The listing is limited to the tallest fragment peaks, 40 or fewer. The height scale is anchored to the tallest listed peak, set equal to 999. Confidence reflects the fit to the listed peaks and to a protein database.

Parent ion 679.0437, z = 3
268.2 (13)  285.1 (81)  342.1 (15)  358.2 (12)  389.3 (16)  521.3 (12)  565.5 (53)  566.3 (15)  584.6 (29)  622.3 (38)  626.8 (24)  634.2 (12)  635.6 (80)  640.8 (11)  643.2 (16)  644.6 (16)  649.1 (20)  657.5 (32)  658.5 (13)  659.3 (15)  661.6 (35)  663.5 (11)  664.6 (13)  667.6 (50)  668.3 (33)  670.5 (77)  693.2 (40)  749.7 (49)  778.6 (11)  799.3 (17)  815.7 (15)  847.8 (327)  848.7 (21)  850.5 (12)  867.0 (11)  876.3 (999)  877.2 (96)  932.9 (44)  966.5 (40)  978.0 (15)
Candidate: NGIGPVIDQPIRSLADIEK, probability 90%
Molecular formula: C89H151N25O29 | Calculated monoisotopic mass: 2034.1110 Da | Error: -0.8 ppm | Matched intensity: 73% | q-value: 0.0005 | Source protein: Uroporphyrinogen decarboxylase (hemE, P32395) | Species: Bacillus subtilis | Measured neutral mass: 2034.109 Da
Fragment ions: 285.1 = b3+ | 565.5 = y15+++ | 584.6 = y16+++ | 635.6 = y11++ | 670.5 = y6-H2O+ | 693.2 = y12++ | 749.7 = y13++ | 847.8 = y15++ | 876.3 = y16++ | 932.9 = y17++

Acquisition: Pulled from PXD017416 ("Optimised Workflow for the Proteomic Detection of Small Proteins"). Sample organism: Bacillus subtilis subsp. subtilis str. 168. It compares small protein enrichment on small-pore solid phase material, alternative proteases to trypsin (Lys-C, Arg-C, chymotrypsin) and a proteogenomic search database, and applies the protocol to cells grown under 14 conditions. Conditions of this sample: strain: 168 trp+; material: cells; extract: Lys-C digest; method: LTQ Orbitrap Elite, CID. Proteins were cut into peptides with trypsin. Fragmentation technique: CID. The fragment scans are low resolution (about ±0.5 m/z).